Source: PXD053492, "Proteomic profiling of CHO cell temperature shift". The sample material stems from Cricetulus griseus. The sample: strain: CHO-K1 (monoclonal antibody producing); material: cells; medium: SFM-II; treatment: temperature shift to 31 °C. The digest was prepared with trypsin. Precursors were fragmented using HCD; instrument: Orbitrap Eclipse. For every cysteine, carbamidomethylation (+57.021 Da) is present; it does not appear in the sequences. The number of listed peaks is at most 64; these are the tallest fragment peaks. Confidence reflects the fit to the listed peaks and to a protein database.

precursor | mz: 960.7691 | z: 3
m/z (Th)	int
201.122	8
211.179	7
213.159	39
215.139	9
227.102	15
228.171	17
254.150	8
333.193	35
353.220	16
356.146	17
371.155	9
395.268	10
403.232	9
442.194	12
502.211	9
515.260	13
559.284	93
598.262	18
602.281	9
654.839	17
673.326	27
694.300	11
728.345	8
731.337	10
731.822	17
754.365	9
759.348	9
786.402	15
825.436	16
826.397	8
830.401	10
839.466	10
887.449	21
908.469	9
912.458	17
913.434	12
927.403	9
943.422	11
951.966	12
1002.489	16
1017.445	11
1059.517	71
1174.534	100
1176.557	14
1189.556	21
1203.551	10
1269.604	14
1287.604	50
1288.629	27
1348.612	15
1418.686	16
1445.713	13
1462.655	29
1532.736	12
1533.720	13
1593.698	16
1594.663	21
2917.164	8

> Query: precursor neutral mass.
2879.285 Da, the result of (m/z minus 1.00728) times 3.

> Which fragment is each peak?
{"333.193": "y2", "559.284": "y4", "673.326": "y5", "786.402": "y6", "887.449": "y7", "1002.489": "y8", "1174.534": "y10", "1287.604": "y11", "1418.686": "y12", "228.171": "b2", "825.436": "b7", "912.458": "b8", "1059.517": "b9", "1348.612": "b11", "1462.655": "b13", "731.822": "b13²⁺", "1593.698": "b14", "1269.604": "y11-H2O", "694.300": "b12-H2O²⁺", "215.139": "int. TL", "227.102": "int. PE", "356.146": "int. PEE"}

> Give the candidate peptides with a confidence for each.
VKPEELESFCEGGMLDGDTLNPEWK (0.99)

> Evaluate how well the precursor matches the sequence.
-4.8 ppm, based on a calculated m/z of 960.7737.

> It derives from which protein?
SR-related and CTD-associated factor 4 isoform X2 (Scaf4, A0A9J7K5A9), residues 675 to 699; number of other genes with the same peptide: 2.

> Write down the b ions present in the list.
b2, b7, b8, b9, b11, b13 and b14.